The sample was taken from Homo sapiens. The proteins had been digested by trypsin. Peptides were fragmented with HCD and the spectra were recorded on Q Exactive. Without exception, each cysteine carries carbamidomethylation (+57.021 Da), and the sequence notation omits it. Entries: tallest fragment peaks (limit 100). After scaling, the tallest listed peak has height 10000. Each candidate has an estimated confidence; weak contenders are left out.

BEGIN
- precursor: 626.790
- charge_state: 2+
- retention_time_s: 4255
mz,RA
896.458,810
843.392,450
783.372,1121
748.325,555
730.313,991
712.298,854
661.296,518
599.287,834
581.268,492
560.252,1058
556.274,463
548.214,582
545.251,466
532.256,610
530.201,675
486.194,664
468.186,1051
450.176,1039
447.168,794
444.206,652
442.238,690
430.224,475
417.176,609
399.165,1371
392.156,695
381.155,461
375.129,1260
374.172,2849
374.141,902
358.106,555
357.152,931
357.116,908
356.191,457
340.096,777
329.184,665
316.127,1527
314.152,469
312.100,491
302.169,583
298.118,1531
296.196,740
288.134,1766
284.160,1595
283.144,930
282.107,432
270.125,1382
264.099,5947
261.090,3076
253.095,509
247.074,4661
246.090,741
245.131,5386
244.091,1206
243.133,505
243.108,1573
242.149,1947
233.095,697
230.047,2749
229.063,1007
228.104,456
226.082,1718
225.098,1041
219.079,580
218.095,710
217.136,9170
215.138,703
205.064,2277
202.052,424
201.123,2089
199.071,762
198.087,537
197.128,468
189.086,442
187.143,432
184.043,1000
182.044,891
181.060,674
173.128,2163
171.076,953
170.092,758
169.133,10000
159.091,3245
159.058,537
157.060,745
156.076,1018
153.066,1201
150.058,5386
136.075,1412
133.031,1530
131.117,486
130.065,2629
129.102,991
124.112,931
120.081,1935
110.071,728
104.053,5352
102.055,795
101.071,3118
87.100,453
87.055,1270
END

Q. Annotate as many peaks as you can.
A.
150.058 y1+ +M
264.099 y2+ +N
392.156 y3+ +Q
245.131 b2+ +LM
374.172 b3+ +E
560.252 b4+ +W
661.296 b5+ +T
748.325 b6+ +S
246.090 y2-H2O+
247.074 y2-NH3+
375.129 y3-NH3+
730.313 b6-H2O+
843.392 b7-H2O+
217.136 a2+
532.256 a4+
284.160 int(TSL-H2O)
302.169 int(TSL)
356.191 int(LQN)
399.165 int(EWT-H2O)
417.176 int(EWT)
430.224 int(TSLQ)
447.168 int(MEW)
548.214 int(MEWT)
87.055 imm N
101.071 imm Q
102.055 imm E
104.053 imm M
159.091 imm W

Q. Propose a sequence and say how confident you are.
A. LMEWTSLQNM
Estimated confidence: 0.99

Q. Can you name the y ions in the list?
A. y1, y2 and y3.

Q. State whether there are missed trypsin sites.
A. Zero missed sites.

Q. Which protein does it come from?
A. Serpin B3 (SERPINB3, P29508), residues 266 to 275; the same sequence is also encoded elsewhere (other genes: 1).